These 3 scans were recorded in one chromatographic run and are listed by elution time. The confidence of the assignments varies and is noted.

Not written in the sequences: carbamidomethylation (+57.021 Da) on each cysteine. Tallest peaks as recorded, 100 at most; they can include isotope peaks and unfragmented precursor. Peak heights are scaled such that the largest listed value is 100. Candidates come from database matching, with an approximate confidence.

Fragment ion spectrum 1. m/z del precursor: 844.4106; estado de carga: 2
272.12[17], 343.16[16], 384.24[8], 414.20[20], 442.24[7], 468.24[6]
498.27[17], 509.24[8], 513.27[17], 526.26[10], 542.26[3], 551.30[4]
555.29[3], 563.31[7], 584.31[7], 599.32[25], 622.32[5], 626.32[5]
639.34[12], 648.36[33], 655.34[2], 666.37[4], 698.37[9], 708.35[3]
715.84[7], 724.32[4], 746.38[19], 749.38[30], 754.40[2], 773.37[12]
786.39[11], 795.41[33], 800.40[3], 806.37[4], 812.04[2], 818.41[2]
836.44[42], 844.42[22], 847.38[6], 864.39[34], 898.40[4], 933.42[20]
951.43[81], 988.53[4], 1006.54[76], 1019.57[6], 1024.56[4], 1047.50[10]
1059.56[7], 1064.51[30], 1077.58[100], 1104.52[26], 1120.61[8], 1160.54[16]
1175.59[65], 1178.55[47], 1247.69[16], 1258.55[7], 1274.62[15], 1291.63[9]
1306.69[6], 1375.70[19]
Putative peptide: AEAAAVAGLST(ph)PGSLHR
Reliability: more likely than not
Could also be: AEAAAVAGLSTPGS(ph)LHR [less likely]
The peaks do not settle the modification site.
Source protein: Arf-GAP with GTPase, ANK repeat and PH domain-containing protein 2 (AGAP2, Q99490)
Peak annotations for the first candidate: 666.37 [y6] | 847.38 [y7] | 1047.50 [y9] | 1104.52 [y10] | 1274.62 [y12] | 272.12 [b3] | 343.16 [b4] | 414.20 [b5] | 513.27 [b6] | 584.31 [b7] | 754.40 [b9] | 551.30 [y5-H2O] | 648.36 [y6-H2O] | 836.44 [y8-H3PO4] | 1006.54 [y10-H3PO4] | 1077.58 [y11-H3PO4] | 1247.69 [y13-H3PO4] | 844.42 [prec 2+]

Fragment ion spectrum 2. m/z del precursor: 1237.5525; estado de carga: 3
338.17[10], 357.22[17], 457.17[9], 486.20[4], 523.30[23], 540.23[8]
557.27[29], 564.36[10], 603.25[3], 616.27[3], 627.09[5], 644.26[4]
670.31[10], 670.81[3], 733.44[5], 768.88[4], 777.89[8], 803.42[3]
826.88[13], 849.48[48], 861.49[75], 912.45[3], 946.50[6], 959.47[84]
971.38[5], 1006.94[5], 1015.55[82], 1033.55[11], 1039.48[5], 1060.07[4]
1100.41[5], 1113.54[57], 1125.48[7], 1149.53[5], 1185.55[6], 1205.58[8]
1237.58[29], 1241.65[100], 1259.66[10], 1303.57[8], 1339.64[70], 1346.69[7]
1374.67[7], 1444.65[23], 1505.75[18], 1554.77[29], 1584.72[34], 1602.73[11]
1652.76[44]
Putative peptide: SRIPS(ph)PLQPEMQGTPDDEPSEPEPS(ph)PSTLIYR
Reliability: more likely than not
Could also be: S(ph)RIPSPLQPEMQGTPDDEPSEPEPS(ph)PSTLIYR [less likely]
The peaks do not settle the modification site.
Source protein: Protein lin-37 homolog (LIN37, Q96GY3)
Peak annotations for the first candidate: 564.36 [y4] | 849.48 [y7] | 1113.54 [y9] | 557.27 [y9 2+] | 1339.64 [y11] | 670.31 [y11 2+] | 1652.76 [y14] | 826.88 [y14 2+] | 959.47 [b8] | 1444.65 [b12] | 1602.73 [b14] | 1015.55 [y9-H3PO4] | 1241.65 [y11-H3PO4] | 1554.77 [y14-H3PO4] | 777.89 [y14-H3PO4 2+] | 1125.48 [y20-NH3 2+] | 523.30 [b5-H3PO4] | 733.44 [b7-H3PO4] | 861.49 [b8-H3PO4] | 1346.69 [b12-H3PO4] | 1584.72 [b14-H2O] | 486.20 [int. QPEM] | 540.23 [int. PSEPE] | 603.25 [int. PS(ph)PLQ] | 670.81 [y11 2+ isotope]

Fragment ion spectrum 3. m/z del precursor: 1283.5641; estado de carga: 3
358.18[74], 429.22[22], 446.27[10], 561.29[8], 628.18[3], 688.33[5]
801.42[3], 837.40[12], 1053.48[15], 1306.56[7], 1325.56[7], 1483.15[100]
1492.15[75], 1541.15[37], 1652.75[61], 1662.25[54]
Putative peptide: (ac)-MIAAPEIPTDFNLLQESETHFS(ph)SDTDFEDIEGK
Reliability: less likely
Could also be: (ac)-MIAAPEIPTDFNLLQESETHFSS(ph)DTDFEDIEGK [less likely]; (ac)-MIAAPEIPTDFNLLQES(ph)ETHFSSDTDFEDIEGK [less likely]; (ac)-MIAAPEIPTDFNLLQESET(ph)HFSSDTDFEDIEGK [less likely]
The peaks do not settle the modification site.
Peak annotations for the first candidate: 446.27 [y4] | 561.29 [y5] | 837.40 [y7] | 1053.48 [y9] | 1541.15 [y26 2+] | 358.18 [b3] | 429.22 [b4] | 1492.15 [y26-H3PO4 2+] | 688.33 [int. PTDFNL]

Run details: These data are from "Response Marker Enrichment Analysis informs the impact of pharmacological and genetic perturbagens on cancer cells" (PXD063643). This sample is of Homo sapiens origin. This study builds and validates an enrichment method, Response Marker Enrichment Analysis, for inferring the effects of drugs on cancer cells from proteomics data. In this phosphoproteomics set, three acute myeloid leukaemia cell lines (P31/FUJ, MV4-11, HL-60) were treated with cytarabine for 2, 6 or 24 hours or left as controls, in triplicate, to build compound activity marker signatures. Experimental condition: strain: P31/FUJ; material: acute myeloid leukaemia cell line cells; health: acute myeloid leukaemia; treatment: cytarabine; dose: 2 µM; time: 2 h; extract: phosphopeptide enrichment (TiO2). The protease here was trypsin. Source instrument: Q Exactive.